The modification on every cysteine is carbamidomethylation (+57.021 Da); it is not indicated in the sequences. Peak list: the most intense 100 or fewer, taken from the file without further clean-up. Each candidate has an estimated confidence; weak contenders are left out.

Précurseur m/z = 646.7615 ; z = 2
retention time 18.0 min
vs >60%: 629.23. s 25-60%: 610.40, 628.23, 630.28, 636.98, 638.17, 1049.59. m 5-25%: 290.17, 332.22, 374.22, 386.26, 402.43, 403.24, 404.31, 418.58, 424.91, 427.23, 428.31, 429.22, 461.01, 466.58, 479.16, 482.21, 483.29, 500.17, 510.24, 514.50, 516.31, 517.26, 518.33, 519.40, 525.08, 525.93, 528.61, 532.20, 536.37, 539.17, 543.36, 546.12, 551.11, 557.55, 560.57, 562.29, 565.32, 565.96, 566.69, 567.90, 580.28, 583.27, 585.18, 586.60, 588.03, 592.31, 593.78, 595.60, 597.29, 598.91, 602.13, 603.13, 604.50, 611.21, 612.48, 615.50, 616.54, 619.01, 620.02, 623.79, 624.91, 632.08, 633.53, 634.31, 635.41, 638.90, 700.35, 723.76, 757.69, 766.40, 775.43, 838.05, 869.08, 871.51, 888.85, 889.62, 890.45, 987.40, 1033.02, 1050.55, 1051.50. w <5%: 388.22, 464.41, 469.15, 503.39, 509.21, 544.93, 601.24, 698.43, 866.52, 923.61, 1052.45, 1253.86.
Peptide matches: {"NECNENELDR": 0.98}
Modified residues: only the fixed ones; Elemental formula: C48H77N17O23S; Monoisotopic mass: 1291.5099 Da; Precursor mass error: -1.1 ppm; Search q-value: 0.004; Protein match: Insulin-like domain-containing protein (GIV32, Q5GAI4); Residues: 63-72; Species: Grouper iridovirus
Peak annotations:
mz,ion
290.17,y(2)
403.24,y(3)
775.43,y(6)
889.62,y(7)
1049.59,y(8)
514.50,y(4)-18
871.51,y(7)-18
500.17,b(4)-18
629.23,b(5)-18
386.26,b(3)-18 or y(3)-17
638.17,p-18^2
1050.55,y(8) M+1

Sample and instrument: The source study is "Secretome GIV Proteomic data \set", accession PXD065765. The sample under study is from Grouper iridovirus. Three biological replicates of infected-cell supernatant were analysed; no uninfected control runs are included. Sample details: strain: grouper kidney (GK) cell line; material: culture supernatant (secretome); treatment: Grouper iridovirus infection; dose: MOI 0.1; time: 24 hours post infection; extract: 0.1 µm filtered, 3 kDa concentrated supernatant proteins. Digestion protease: trypsin. Fragment spectra were generated by CID and measured on LTQ Orbitrap Velos. The fragment scans are low resolution (about ±0.5 m/z).